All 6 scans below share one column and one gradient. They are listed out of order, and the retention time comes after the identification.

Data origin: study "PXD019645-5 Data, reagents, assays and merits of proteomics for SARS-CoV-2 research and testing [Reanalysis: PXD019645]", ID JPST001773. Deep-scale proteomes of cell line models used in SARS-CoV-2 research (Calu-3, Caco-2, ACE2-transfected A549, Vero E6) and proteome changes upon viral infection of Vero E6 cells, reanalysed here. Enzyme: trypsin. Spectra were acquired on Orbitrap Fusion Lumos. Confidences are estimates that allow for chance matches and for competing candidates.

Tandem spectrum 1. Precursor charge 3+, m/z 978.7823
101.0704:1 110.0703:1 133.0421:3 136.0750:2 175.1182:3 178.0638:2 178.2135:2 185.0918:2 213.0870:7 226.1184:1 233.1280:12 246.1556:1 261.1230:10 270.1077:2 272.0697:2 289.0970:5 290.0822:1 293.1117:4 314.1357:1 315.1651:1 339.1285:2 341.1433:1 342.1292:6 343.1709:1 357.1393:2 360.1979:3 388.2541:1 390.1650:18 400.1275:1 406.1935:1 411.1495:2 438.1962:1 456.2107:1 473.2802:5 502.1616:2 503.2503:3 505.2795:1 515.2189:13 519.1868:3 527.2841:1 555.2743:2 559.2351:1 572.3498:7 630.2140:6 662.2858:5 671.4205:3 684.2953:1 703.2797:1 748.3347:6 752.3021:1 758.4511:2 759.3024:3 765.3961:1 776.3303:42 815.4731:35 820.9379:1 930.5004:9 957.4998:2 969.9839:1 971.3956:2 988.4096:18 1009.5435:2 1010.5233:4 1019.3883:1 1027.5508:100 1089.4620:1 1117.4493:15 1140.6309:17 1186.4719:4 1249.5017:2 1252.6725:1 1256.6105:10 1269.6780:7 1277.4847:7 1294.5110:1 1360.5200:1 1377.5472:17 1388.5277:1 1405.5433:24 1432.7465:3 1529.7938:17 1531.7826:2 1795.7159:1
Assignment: RENDFNPDEC(cam)QPYELPDGSVVINAR
Chance of being right: 99%
Competing matches: none in contention
Fragment ions:
- 101.07: immonium Q
- 133.04: immonium C(cam)
- 136.08: immonium Y
- 175.12: y1
- 185.09: internal PD-28
- 213.09: internal PD
- 226.12: internal QP
- 233.13: internal PY-28
- 246.16: y2
- 261.12: internal PY
- 270.11: internal PDG
- 272.07: internal EC(cam)-18
- 289.10: internal C(cam)Q
- 290.08: internal EC(cam)
- 293.11: internal YE
- 342.13: internal PDE
- 343.17: y3-17
- 357.14: internal PDGS
- 360.20: y3
- 390.17: internal PYE
- 406.19: internal YEL
- 456.21: internal PDGSV
- 473.28: y4
- 502.16: internal PDEC(cam)
- 503.25: internal PYEL
- 505.28: y10-18^2+
- 515.22: b4
- 555.27: internal PDGSVV
- 559.24: b9^2+
- 572.35: y5
- 630.21: internal PDEC(cam)Q
- 662.29: b5
- 671.42: y6
- 703.28: b11^2+
- 748.33: a6
- 758.45: y7
- 759.30: b6-17
- 765.40: y14^2+
- 776.33: b6
- 815.47: y8
- 930.50: y9
- 988.41: b8
- 1009.54: y10-18
- 1010.52: y10-17
- 1027.55: y10
- 1089.46: a9
- 1117.45: b9
- 1140.63: y11
- 1269.68: y12
- 1277.48: b10
- 1377.55: a11
- 1388.53: b11-17
- 1405.54: b11
- 1432.75: y13
- 1529.79: y14
Retention time: 11.7 min

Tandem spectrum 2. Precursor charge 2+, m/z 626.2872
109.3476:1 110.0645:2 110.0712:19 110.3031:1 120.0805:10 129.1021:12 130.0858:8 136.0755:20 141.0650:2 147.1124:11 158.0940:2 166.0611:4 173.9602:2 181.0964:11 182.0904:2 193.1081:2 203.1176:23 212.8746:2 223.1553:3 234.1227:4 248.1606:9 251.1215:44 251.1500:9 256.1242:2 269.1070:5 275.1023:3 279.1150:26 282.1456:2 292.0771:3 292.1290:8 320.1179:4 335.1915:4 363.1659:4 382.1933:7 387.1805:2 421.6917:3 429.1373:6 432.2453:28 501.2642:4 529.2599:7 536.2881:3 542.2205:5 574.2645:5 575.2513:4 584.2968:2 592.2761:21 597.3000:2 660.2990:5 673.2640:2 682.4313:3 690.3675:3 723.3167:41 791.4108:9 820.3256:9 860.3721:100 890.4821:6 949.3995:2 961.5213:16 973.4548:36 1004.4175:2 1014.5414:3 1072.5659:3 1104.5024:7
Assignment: FMIHMC(cam)PSTK
Chance of being right: 99%
Competing matches: none in contention
Fragment ions:
- 110.07: immonium H
- 120.08: immonium F
- 129.10: y1-18
- 130.09: y1-17
- 147.11: y1
- 223.16: internal IH-28
- 248.16: y2
- 251.12: a2
- 251.15: internal IH
- 269.11: internal HM
- 279.12: b2
- 292.08: internal MC(cam)
- 335.19: y3
- 382.19: internal MIH
- 421.69: y7-18^2+
- 429.14: internal HMC(cam)
- 432.25: y4
- 501.26: a4
- 529.26: b4
- 542.22: internal IHMC(cam)
- 574.26: y5-18
- 575.25: y5-17
- 592.28: y5
- 660.30: b5
- 723.32: y6
- 820.33: b6
- 860.37: y7
- 973.45: y8
- 1004.42: b8
- 1104.50: y9
Retention time: 7.4 min

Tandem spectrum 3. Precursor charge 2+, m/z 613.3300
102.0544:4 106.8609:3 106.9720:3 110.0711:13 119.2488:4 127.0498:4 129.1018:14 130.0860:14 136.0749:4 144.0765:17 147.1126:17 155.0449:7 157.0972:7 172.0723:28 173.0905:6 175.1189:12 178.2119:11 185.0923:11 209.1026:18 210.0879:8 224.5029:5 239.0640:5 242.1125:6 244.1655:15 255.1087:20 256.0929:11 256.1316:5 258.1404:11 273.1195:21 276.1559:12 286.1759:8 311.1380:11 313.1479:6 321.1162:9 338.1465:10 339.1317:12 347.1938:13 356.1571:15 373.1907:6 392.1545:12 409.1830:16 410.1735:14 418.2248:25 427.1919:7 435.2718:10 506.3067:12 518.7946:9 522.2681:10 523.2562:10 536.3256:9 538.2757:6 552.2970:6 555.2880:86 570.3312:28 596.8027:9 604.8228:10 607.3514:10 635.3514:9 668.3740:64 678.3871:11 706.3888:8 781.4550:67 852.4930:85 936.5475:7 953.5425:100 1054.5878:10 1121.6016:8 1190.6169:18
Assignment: NGTTALIHAAEK
Chance of being right: 99%
Competing matches: none in contention
Fragment ions:
- 102.05: immonium E
- 110.07: immonium H
- 129.10: y1-18
- 130.09: y1-17
- 144.08: a2
- 147.11: y1
- 155.04: b2-17
- 172.07: b2
- 173.09: internal TA
- 209.10: internal HA
- 255.11: b3-18
- 256.09: b3-17
- 273.12: b3
- 276.16: y2
- 286.18: internal TAL
- 347.19: y3
- 356.16: b4-18
- 409.18: internal HAAE
- 418.22: y4
- 427.19: b5-18
- 435.27: internal ALIH
- 518.79: y10-18^2+
- 555.29: y5
- 604.82: precursor-17^2+
- 668.37: y6
- 781.46: y7
- 852.49: y8
- 953.54: y9
- 1054.59: y10
Retention time: 5.3 min

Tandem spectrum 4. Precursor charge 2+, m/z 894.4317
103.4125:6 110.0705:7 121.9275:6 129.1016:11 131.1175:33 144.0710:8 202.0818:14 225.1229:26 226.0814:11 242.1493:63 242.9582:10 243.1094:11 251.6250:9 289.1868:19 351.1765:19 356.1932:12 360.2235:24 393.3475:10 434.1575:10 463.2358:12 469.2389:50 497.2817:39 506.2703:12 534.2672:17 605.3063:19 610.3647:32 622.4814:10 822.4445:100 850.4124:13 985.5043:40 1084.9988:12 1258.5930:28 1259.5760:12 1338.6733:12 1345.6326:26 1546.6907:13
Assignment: IQNSSGTDYPDIHAAAK
Chance of being right: 99%
Competing matches: none in contention
Fragment ions:
- 110.07: immonium H
- 129.10: y1-18
- 202.08: internal NS
- 225.12: b2-17
- 242.15: b2
- 243.11: internal QN
- 289.19: y3
- 351.18: internal HAAA
- 356.19: b3
- 360.22: y4
- 497.28: y5
- 534.27: internal PDIHA
- 605.31: internal PDIHAA
- 610.36: y6
- 822.44: y8
- 985.50: y9
- 1258.59: y12
- 1345.63: y13
Retention time: 6.0 min

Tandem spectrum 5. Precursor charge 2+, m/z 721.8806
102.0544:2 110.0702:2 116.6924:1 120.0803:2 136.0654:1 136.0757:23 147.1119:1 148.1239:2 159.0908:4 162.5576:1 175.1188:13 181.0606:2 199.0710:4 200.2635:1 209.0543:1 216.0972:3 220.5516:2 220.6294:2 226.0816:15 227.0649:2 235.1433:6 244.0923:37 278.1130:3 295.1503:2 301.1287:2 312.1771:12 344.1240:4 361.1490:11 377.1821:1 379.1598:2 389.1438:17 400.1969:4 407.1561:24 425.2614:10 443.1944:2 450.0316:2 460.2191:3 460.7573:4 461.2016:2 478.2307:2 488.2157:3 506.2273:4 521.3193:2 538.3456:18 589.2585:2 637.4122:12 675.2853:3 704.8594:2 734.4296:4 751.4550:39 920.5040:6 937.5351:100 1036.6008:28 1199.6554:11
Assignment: ENYVWNVLLHR
Chance of being right: 99%
Competing matches: none in contention
Fragment ions:
- 102.05: a1
- 110.07: immonium H
- 136.08: immonium Y
- 159.09: immonium W
- 175.12: y1
- 216.10: a2
- 226.08: b2-18
- 227.06: b2-17
- 244.09: b2
- 278.11: internal NY
- 295.15: y2-17
- 301.13: internal WN
- 312.18: y2
- 377.18: internal NYV
- 379.16: a3
- 389.14: b3-18
- 400.20: internal VWN
- 407.16: b3
- 425.26: y3
- 460.76: y7-17^2+
- 478.23: a4
- 488.22: b4-18
- 506.23: b4
- 521.32: y4-17
- 538.35: y4
- 637.41: y5
- 734.43: y6-17
- 751.46: y6
- 920.50: y7-17
- 937.54: y7
- 1036.60: y8
- 1199.66: y9
Retention time: 12.7 min

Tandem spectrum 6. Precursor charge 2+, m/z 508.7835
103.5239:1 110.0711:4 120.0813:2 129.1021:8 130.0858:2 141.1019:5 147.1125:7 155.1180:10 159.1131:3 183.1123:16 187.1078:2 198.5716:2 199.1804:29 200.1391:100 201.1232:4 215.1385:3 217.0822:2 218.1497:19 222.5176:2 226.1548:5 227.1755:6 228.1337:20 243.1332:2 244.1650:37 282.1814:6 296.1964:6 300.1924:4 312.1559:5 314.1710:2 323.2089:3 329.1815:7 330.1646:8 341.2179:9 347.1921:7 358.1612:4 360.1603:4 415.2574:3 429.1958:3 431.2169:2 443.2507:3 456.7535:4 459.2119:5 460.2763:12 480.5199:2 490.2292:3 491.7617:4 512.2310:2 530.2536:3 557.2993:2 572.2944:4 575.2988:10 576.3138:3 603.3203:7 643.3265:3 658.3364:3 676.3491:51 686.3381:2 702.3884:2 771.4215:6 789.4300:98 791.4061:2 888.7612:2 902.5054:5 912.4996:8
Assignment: NLLTDLEAK
Chance of being right: 99%
Competing matches: none in contention
Fragment ions:
- 129.10: y1-18
- 130.09: y1-17
- 147.11: y1
- 199.18: internal LL-28
- 200.14: a2
- 201.12: y2-17
- 215.14: internal LT
- 217.08: internal TD
- 218.15: y2
- 227.18: internal LL
- 228.13: b2
- 243.13: internal LE
- 314.17: internal LEA
- 323.21: b3-18
- 329.18: y3-18
- 330.16: y3-17
- 341.22: b3
- 347.19: y3
- 358.16: internal DLE
- 429.20: internal DLEA
- 443.25: y4-17
- 460.28: y4
- 575.30: y5
- 658.34: y6-18
- 676.35: y6
- 771.42: y7-18
- 789.43: y7
Retention time: 11.4 min